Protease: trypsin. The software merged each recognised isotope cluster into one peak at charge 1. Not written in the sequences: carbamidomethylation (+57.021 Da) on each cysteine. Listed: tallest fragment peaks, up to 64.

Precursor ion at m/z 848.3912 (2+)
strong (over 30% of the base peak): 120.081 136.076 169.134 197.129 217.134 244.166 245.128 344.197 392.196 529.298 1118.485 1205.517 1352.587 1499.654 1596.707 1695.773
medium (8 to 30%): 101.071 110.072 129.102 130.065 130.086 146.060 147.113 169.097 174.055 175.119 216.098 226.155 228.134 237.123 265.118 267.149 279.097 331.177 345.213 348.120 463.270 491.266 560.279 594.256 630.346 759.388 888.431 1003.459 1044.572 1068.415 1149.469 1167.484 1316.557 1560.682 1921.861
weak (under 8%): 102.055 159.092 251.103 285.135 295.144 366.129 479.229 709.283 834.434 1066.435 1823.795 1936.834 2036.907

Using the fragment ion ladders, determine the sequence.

A precursor at m/z 848.3912 with charge 2+ means a neutral mass of 1694.768 Da.

y series read C-terminus first; origin at water plus a proton (19.018):
y1 147.113: +128.095 = K
y2 244.166: +97.053 = P
y3 345.213: +101.047 = T
y5 529.298: +184.085 = a gap consistent with P + S
y6 630.346: +101.048 = T
y7 759.388: +129.042 = E
y8 888.431: +129.043 = E
y9 1003.459: +115.028 = D
y10 1118.485: +115.026 = D
y11 1205.517: +87.032 = S
y12 1352.587: +147.070 = F
y13 1499.654: +147.067 = F
y14 1596.707: +97.053 = P
MH+ minus the last y ion: 99.07 = V

Beginning at a proton (1.007), read the b ions from the N-terminus:
b2 197.129: +196.122 = a gap consistent with P + V
b3 344.197: +147.068 = F
b4 491.266: +147.069 = F
b(n) 1066.435: +575.169 = a stretch that the mass alone does not identify
b(n) 1167.484: +101.049 = T

Result: VPFFSDDEET[184.085 Da]TPK, incomplete where a mass is shown.

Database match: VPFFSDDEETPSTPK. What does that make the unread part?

- PS: calculated 184.085, observed 184.085
Its calculated mass is 1694.768 Da, and the precursor gives 1694.768.

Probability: 99%
Fragment ions: 102.055 immonium E; 120.081 immonium F; 129.102 y1-H2O; 130.086 y1-NH3; 147.113 y1; 169.134 a2; 197.129 b2; 217.134 internal-PF-CO; 226.155 y2-H2O; 244.166 y2; 245.128 internal-PF; 267.149 internal-FF-CO; 295.144 internal-FF; 344.197 b3; 345.213 y3; 392.196 internal-PFF; 463.270 a4; 479.229 internal-PFFS; 491.266 b4; 529.298 y5; 594.256 y11-H2O++; 630.346 y6; 709.283 internal-PFFSDD; 759.388 y7; 888.431 y8; 1003.459 y9; 1066.435 b9; 1118.485 y10; 1149.469 b10-H2O; 1167.484 b10; 1205.517 y11; 1352.587 y12; 1499.654 y13; 1596.707 y14; 1695.773 p